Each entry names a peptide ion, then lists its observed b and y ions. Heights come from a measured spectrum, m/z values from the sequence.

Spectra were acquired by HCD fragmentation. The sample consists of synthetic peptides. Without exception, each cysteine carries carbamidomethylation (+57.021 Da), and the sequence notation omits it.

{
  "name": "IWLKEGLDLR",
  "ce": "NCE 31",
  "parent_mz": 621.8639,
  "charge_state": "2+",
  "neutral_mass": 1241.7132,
  "peak_mz": [175.12, 288.20, 300.17, 403.23, 413.25, 415.74, 472.28, 516.31, 541.35, 565.32, 573.34, 670.39, 702.38, 727.41, 830.47, 943.56, 955.52, 1129.64],
  "h": [7, 100, 70, 4, 8, 11, 15, 2, 2, 36, 26, 7, 53, 2, 62, 82, 15, 5],
  "ann": ["y1", "y2", "b2", "y3", "b3", "y7++", "y8++", "y4", "b4", "y9++", "y5", "b5", "y6", "b6", "y7", "y8", "b8", "y9"]
}

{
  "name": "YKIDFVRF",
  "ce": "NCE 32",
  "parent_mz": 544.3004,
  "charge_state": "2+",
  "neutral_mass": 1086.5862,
  "peak_mz": [166.09, 292.17, 322.19, 405.25, 421.26, 462.77, 520.28, 568.32, 683.35, 796.44, 924.53],
  "h": [10, 17, 3, 8, 4, 21, 2, 25, 43, 100, 6],
  "ann": ["y1", "b2", "y2", "b3", "y3", "y7++", "b4", "y4", "y5", "y6", "y7"]
}

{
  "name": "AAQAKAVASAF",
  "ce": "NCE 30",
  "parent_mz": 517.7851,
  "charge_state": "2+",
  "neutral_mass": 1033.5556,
  "peak_mz": [143.08, 166.09, 237.12, 271.14, 324.16, 342.18, 470.27, 482.27, 541.31, 640.38, 693.39, 764.43, 798.45, 869.48],
  "h": [18, 100, 43, 14, 5, 14, 6, 18, 11, 12, 9, 18, 27, 20],
  "ann": ["b2", "y1", "y2", "b3", "y3", "b4", "b5", "y10++", "b6", "b7", "y7", "y8", "b9", "b10"]
}